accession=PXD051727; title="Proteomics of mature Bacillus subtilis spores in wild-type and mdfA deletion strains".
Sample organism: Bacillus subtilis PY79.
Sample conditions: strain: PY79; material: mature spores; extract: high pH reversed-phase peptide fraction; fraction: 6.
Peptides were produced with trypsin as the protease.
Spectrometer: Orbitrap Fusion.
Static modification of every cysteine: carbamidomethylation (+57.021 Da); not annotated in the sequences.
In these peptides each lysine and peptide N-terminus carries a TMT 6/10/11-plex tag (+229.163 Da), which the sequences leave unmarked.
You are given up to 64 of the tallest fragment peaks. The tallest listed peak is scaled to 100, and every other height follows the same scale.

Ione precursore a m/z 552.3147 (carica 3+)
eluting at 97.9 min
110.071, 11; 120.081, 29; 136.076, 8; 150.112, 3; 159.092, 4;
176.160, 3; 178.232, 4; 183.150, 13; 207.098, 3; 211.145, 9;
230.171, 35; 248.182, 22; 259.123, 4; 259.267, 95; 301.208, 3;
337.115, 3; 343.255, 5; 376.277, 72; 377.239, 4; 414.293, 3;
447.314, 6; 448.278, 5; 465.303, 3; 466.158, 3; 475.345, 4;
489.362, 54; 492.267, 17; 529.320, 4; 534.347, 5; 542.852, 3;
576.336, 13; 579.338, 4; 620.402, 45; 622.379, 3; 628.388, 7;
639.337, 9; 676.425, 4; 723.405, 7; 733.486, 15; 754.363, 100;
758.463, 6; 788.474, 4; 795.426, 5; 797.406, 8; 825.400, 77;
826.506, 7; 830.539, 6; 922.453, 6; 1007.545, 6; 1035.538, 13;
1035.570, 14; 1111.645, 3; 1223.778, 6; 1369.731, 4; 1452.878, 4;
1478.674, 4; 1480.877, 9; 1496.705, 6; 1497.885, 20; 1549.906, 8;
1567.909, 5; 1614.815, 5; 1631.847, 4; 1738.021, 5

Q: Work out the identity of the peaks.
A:
376.277	y1+ +K
489.362	y2+ +L
620.402	y3+ +M
733.486	y4+ +L
830.539	y5+ +P
377.239	b1+ +F
492.267	b2+ +D
639.337	b3+ +F
754.363	b4+ +D
825.400	b5+ +A
922.453	b6+ +P
1035.538	b7+ +L
797.406	a5+
1007.545	a7+
183.150	internal PL-CO
211.145	internal PL
120.081	imm(F)
230.171	intact tag

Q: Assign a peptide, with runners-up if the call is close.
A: FDFDAPLMLK 99%

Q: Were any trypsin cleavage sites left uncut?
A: None.

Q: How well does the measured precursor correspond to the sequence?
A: Expected m/z 552.3141; deviation +1.0 ppm.